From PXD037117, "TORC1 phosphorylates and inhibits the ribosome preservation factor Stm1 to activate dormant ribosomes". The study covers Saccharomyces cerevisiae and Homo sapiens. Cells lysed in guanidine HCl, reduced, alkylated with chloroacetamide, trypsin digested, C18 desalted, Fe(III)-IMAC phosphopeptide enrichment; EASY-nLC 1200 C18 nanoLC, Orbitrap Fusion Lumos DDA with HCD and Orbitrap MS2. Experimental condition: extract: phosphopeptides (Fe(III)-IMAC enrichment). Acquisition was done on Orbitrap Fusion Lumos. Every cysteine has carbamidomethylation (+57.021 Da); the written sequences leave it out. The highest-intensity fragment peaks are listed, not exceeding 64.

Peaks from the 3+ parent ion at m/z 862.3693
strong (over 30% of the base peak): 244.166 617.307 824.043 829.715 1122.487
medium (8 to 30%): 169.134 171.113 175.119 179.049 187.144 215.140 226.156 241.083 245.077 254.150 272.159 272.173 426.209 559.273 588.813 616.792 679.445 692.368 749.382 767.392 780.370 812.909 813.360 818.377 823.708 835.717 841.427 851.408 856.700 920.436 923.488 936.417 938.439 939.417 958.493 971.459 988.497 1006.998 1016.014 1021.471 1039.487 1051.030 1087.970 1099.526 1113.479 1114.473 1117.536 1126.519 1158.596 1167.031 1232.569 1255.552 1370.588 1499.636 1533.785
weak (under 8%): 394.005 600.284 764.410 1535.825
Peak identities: 226.16 is y2-H2O, 244.17 is y2, 245.08 is internal-ED, 426.21 is b7^2, 559.27 is y10-H3PO4^2, 600.28 is b5-NH3, 616.79 is y11-H3PO4^2, 617.31 is b5, 780.37 is b6, 829.72 is parent-H3PO4^3, 841.43 is y8-H3PO4, 851.41 is b7, 856.70 is parent-NH3^3, 920.44 is b8-H2O, 938.44 is b8, 988.50 is y9-H3PO4, 1021.47 is b9-H2O, 1039.49 is b9, 1087.97 is b19^2, 1117.54 is y10-H3PO4, 1122.49 is b20-H3PO4^2, 1126.52 is b10, 1232.57 is y11-H3PO4, 1255.55 is b11, 1370.59 is b12, 1499.64 is b13
Candidate peptides:
1) RFPTDYASTSEDEFGSNRNS[+79.9663]PK - 98%
Chemical formula: C106H158N31O43P | Mass error: -0.3 ppm | Backbone bonds with an ion: 11 of 21 | Measured neutral mass: 2584.086 Da | Order not shown by the fragments: R1-D5, F14-N19, P21-K22